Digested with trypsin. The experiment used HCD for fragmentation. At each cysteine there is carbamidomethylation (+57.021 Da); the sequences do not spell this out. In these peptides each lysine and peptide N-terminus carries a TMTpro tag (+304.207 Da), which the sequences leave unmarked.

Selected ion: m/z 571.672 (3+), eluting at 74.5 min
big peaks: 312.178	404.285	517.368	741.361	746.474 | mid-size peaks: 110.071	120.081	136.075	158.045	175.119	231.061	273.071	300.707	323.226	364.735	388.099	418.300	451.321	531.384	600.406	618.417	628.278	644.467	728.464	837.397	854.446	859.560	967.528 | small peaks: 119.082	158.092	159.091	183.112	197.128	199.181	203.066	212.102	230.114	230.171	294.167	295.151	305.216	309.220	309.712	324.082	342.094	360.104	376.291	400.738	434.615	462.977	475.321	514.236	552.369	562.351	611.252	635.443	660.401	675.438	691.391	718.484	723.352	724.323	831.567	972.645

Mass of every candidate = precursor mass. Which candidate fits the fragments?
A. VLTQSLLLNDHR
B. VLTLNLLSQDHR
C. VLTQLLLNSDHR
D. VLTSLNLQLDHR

C
Matched b and y ions: 7 for A, 5 for B, 13 for C and 5 for D.

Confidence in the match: high
Matched peaks: {"312.178": "y2", "746.474": "b4", "404.285": "b1", "517.368": "b2", "741.361": "y6", "110.071": "immonium H", "628.278": "y5", "175.119": "y1", "854.446": "y7", "600.406": "b3-H2O", "618.417": "b3", "859.560": "b5", "728.464": "b4-H2O", "967.528": "y8", "305.216": "cleaved tag", "611.252": "y5-NH3", "212.102": "internal TQ-H2O", "514.236": "y4", "203.066": "internal SD", "294.167": "y2-H2O", "376.291": "a1", "295.151": "y2-NH3", "158.092": "y1-NH3", "230.114": "internal TQ", "972.645": "b6", "723.352": "y6-H2O", "831.567": "a5"}